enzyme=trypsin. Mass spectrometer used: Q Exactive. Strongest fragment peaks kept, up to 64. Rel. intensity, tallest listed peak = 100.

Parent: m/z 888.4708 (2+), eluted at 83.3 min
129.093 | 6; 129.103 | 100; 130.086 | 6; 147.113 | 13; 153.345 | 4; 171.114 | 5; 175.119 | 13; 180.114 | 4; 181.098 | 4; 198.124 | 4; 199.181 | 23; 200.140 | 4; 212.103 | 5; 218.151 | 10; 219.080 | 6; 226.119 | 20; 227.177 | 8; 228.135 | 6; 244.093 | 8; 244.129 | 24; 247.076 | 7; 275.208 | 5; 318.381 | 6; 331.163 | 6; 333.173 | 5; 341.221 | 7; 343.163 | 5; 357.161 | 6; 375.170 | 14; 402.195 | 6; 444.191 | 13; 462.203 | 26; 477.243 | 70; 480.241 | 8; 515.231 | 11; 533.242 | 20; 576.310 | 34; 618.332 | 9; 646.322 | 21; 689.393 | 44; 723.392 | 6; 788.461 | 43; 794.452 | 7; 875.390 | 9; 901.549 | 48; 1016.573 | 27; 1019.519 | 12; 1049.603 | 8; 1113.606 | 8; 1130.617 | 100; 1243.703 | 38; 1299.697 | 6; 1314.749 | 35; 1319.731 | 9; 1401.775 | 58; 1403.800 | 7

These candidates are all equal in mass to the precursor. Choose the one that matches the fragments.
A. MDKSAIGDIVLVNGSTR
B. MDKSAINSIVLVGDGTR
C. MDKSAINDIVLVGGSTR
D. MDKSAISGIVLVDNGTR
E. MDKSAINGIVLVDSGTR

It is C, MDKSAINDIVLVGGSTR.

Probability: 0.99
Assigned peaks:
1130.617  y11
477.243  y5
1401.775  y14
901.549  y9
689.393  y7
788.461  y8
1243.703  y12
1314.749  y13
576.310  y6
1016.573  y10
462.203  b4
244.129  internal DK
646.322  b6
533.242  b5
375.170  b3
175.119  y1
444.191  b4-H2O
515.231  b5-H2O
875.390  b8
618.332  a6
1113.606  y11-NH3
247.076  b2
1299.697  b12
228.135  internal IN
219.080  a2
357.161  b3-H2O
331.163  internal DKS
343.163  internal IND
200.140  internal IN-CO